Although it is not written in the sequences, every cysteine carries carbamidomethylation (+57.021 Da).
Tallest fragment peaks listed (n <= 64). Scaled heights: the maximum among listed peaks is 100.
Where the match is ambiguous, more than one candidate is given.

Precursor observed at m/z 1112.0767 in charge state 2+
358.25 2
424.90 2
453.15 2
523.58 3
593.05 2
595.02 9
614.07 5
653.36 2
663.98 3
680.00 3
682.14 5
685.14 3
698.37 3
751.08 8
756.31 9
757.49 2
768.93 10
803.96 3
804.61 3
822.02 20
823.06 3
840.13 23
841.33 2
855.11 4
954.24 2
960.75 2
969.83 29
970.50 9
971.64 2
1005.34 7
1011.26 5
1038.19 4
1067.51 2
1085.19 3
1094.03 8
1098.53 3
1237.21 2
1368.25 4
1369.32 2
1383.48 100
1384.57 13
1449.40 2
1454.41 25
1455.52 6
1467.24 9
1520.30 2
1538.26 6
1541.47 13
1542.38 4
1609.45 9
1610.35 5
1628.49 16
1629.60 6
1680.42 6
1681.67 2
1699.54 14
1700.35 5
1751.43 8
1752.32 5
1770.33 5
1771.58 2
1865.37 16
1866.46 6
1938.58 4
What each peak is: y6 614.07, y7 685.14, y8 756.31, y9 855.11, y10 954.24, y11 1011.26, y12 1098.53, y15 1383.48, y16 1454.41, y17 1541.47, y18 1628.49, y19 1699.54, y22 1938.58, y22^2 969.83, y23^2 1005.34, b6 453.15, b8 595.02, b9 682.14, b10 768.93, b11 840.13, b13 1038.19, b17 1368.25, b20 1609.45, b21 1680.42, b22 1751.43, b9-H2O 663.98, b10-H2O 751.08, b11-H2O 822.02, b18-H2O 1449.40, a6 424.90, y8 iso1 757.49, b11-H2O iso1 823.06, b11 iso1 841.33, b17 iso1 1369.32, y15 iso1 1384.57, y16 iso1 1455.52, y17 iso1 1542.38, b20 iso1 1610.35, y18 iso1 1629.60, y19 iso1 1700.35, b22 iso1 1752.32
Peptide: AAAAPAAASSAPTSSGVVAAAANPNK
Match confidence: high, 99%
Other candidates: none
Chemical formula: C93H155N29O34; Calculated monoisotopic mass: 2222.1291 Da; Error: +4.4 ppm; Explained intensity: 81%; Cleavages seen: 18 of 25; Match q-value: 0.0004; Protein's organism: Trichococcus patagoniensis; Observed mass: 2222.139 Da

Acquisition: The sample was taken from Trichococcus patagoniensis. Sample conditions: strain: DSM 18806T; material: cells; treatment: growth at 0 °C; extract: French press lysate, in-gel tryptic digest; fraction: gel slice b. The proteins were cleaved with trypsin. The peptide ions were fragmented by CID; the mass spectrometer was LTQ Orbitrap. Fragment tolerance: 0.5 m/z.